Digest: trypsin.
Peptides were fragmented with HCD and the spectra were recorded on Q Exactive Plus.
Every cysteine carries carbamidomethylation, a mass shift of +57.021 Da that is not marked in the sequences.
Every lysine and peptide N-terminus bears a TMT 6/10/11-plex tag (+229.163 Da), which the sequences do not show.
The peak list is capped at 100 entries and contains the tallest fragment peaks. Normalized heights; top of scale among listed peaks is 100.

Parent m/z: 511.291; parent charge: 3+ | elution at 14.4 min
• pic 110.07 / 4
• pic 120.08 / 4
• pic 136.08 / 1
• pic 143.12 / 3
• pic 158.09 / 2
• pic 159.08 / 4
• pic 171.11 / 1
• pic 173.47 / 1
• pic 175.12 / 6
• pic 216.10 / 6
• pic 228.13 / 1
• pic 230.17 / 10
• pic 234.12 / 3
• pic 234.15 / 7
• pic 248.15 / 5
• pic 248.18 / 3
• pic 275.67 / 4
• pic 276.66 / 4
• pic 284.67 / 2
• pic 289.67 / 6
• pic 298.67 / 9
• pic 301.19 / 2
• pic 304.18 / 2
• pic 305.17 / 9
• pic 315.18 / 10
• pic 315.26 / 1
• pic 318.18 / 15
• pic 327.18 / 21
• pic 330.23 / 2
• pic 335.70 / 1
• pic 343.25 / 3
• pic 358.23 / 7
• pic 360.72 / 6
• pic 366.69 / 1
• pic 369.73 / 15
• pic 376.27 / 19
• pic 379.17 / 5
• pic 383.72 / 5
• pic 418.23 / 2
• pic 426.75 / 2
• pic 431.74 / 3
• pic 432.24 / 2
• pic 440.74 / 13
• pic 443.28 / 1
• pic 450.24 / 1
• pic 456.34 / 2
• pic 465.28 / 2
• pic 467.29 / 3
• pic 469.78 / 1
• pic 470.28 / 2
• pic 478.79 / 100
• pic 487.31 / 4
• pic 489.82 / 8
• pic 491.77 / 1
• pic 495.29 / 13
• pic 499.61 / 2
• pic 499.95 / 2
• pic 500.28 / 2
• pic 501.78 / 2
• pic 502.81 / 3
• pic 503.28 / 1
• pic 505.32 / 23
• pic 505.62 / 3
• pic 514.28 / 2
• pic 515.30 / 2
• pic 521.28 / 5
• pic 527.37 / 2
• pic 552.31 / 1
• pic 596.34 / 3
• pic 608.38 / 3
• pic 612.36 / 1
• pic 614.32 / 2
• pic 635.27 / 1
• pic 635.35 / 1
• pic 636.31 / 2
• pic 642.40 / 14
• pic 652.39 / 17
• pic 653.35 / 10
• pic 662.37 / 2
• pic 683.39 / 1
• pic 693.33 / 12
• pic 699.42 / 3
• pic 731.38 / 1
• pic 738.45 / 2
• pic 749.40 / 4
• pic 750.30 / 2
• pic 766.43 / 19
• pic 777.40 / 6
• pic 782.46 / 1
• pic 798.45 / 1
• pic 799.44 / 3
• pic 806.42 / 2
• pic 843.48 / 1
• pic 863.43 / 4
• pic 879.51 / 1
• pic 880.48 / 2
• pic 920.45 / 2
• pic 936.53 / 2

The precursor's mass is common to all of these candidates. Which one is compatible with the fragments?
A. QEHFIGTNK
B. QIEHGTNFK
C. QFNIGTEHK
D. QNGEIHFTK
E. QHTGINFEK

QHTGINFEK, candidate E. Matched fragment ions of the b and y series: 2 for A, 4 for B, 2 for C, 2 for D and 15 for E.

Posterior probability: 99%
Marked peaks:
immonium H: 110.07
immonium F: 120.08
internal-GI-CO: 143.12
internal-TG: 159.08
internal-GI: 171.11
internal-IN: 228.13
cleaved tag: 230.17
b2++: 248.15
b3-H2O++: 289.67
b3++: 298.67
b4-H2O++: 318.18
b4++: 327.18
a1: 330.23
b1: 358.23
y1: 376.27
b5++: 383.72
b6-H2O++: 431.74
b6-NH3++: 432.24
b6++: 440.74
a2: 467.29
y2-H2O: 487.31
b2: 495.29
y2: 505.32
precursor-NH3+++: 505.62
b7++: 514.28
b3: 596.34
b4-H2O: 635.35
y3: 652.39
precursor++: 766.43
y5: 879.51
b6: 880.48
y6: 936.53